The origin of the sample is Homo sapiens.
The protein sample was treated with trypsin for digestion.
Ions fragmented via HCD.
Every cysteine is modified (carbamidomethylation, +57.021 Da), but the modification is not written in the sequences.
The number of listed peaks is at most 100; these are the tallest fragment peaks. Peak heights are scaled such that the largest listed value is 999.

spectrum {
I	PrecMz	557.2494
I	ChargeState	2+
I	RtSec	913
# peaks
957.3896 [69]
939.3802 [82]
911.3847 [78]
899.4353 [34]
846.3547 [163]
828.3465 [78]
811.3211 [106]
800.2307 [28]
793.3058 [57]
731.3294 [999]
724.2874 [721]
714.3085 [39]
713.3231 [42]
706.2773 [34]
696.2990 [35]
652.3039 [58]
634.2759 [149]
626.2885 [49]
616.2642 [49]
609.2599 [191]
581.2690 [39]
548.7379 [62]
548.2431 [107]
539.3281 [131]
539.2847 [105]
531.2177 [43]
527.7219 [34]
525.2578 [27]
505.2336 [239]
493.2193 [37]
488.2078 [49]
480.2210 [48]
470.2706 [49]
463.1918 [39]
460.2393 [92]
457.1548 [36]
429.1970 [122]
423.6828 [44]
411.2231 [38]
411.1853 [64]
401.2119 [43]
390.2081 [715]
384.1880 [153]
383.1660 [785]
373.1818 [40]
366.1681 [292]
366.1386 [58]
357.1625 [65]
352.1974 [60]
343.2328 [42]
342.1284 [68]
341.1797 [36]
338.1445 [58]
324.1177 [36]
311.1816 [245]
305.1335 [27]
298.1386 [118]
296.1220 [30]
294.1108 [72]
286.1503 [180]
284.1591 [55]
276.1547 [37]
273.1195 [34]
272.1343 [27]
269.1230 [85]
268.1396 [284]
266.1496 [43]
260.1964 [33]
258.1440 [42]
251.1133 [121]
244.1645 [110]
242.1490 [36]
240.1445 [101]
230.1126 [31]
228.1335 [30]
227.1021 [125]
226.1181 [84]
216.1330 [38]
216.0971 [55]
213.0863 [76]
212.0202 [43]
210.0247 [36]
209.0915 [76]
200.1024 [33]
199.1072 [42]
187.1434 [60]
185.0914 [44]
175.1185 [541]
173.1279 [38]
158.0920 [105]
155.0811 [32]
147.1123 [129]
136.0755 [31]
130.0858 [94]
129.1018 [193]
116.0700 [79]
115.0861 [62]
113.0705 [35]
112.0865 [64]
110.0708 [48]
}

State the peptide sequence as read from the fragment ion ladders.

For precursor m/z 557.2494 and charge 2+: neutral mass 1112.484 Da.

Reading the y ions from the C-terminus, with water plus a proton (19.018) as the start:
y1 175.1185: +156.1007 = R
y3 390.2081: +215.0896 = a mass that would fit N + T, or Q + S
y4 505.2336: +115.0255 = D
y5 634.2759: +129.0423 = E
y6 731.3294: +97.0535 = P
y7 846.3547: +115.0253 = D
Beyond the last y ion, up to the whole peptide (MH+): 267.14 = a gap of unknown composition

b series, N-terminal end first, starting from the mass of a proton (1.007):
b(n) 268.1396: +267.1323 = a gap of unknown composition
b(n) 383.1660: +115.0264 = D
b(n) 480.2210: +97.0550 = P
b(n) 609.2599: +129.0389 = E
b(n) 724.2874: +115.0275 = D
b(n) 811.3211: +87.0337 = S
b(n) 939.3802: +128.0591 = Q
What remains between the final b ion and the whole peptide (MH+, less water)? 156.10 = R

Combined: [gap 267.1323]DPEDSQR. These steps give only the mass of each gap.

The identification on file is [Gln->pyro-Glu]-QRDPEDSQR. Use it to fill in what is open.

[Gln->pyro-Glu]-QR accounts for the 267.1323 gap (calc. 267.133).
Whole peptide: calculated 1112.485 Da, measured 1112.484.

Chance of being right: 99%
Peak annotations: y6 at 731.3294 | b3 at 383.1660 | b6 at 724.2874 | y3 at 390.2081 | y1 at 175.1185 | y6^2 at 366.1681 | b2 at 268.1396 | y4 at 505.2336 | b5 at 609.2599 | y2-NH3 at 286.1503 | y7 at 846.3547 | y5 at 634.2759 | int. PE at 227.1021 | b2-NH3 at 251.1133 | p-H2O^2 at 548.2431 | b7 at 811.3211 | y1-NH3 at 158.0920 | a2 at 240.1445 | b8 at 939.3802 | a8 at 911.3847 | y7-H2O at 828.3465 | int. PE-H2O at 209.0915 | int. DP at 213.0863 | int. DPE at 342.1284 | y6-H2O^2 at 357.1625 | Imm-R-NH3 at 112.0865 | p-NH3^2 at 548.7379 | b3-NH3 at 366.1386 | b7-H2O at 793.3058 | int. SQ at 216.0971 | y5-H2O at 616.2642 | y4-NH3 at 488.2078 | b4 at 480.2210 | y7^2 at 423.6828 | int. DP-CO at 185.0914 | y6-H2O at 713.3231 | int. PE-CO at 199.1072 | y3-NH3 at 373.1818 | y6-NH3 at 714.3085 | b4-NH3 at 463.1918 | a5 at 581.2690 | y8-NH3^2 at 493.2193 | int. DPE-H2O at 324.1177 | int. DPED at 457.1548 | b6-H2O at 706.2773 | b5^2 at 305.1335 | int. RD at 272.1343